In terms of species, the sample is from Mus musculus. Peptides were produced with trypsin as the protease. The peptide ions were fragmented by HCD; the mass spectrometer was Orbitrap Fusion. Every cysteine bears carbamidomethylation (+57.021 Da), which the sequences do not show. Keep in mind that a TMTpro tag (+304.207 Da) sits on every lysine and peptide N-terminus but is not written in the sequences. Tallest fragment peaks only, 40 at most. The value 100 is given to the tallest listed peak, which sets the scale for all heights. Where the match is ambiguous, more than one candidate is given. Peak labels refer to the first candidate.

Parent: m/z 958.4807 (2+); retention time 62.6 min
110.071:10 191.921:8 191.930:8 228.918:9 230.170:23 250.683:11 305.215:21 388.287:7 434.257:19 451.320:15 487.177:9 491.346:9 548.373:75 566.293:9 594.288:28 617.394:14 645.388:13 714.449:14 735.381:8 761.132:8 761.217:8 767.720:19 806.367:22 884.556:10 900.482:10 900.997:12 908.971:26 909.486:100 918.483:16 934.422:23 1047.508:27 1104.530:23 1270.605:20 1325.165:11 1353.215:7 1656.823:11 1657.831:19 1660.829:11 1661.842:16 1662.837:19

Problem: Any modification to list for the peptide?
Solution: Yes, modified as follows: phosphorylation on S9.

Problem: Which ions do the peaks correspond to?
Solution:
ion	m/z
y1	451.320
y2	548.373
b1	434.257
b2	594.288
b4	806.367
b5	934.422
b6	1047.508
b7	1104.530
y3-H3PO4	617.394
y4-H3PO4	714.449
y6-H3PO4	884.556
b9-H3PO4	1270.605
a2	566.293
p-H3PO4^2+	909.486
cleaved tag	305.215

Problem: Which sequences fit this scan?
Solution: ECPDQLGPS[+79.9663]PK
Chance of being right: 99%
Other contenders: nothing close

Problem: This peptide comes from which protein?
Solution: Nuclear receptor coactivator 2 (Ncoa2, Q61026), residues 21 to 31; number of other genes with the same peptide: 1.

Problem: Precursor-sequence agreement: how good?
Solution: The computed m/z is 958.4777; the error is therefore +3.2 ppm.

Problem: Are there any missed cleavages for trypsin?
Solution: Missed sites: 0.

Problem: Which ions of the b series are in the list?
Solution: b1, b2, b4, b5, b6 and b7.